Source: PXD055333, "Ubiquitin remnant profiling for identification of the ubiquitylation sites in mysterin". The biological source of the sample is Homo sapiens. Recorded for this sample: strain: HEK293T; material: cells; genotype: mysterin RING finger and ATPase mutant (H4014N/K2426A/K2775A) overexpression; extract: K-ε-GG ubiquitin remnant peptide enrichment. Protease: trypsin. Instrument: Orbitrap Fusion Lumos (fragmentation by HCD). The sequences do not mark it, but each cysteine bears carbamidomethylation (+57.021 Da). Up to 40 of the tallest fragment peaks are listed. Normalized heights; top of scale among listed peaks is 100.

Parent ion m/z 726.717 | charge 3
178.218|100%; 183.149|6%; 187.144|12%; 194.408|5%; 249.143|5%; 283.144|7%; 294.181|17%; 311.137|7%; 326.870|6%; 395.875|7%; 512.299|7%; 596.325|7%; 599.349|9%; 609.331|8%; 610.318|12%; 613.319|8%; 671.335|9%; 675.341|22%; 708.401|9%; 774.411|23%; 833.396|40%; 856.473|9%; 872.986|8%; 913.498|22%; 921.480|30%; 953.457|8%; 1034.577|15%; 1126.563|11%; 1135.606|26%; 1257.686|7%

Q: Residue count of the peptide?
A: Residue count: 17.

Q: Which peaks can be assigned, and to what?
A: 675.341 [y4], 774.411 [y5 +V], 921.480 [y6 +F], 1034.577 [y7 +L], 1135.606 [y8 +T], 913.498 [y14++], 609.331 [y14+++], 613.319 [b5], 833.396 [b7 +GY], 1257.686 [b11], 1126.563 [b10-H2O]

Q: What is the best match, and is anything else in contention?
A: HSQFIGYPITLFVEK(gg)ER (99%)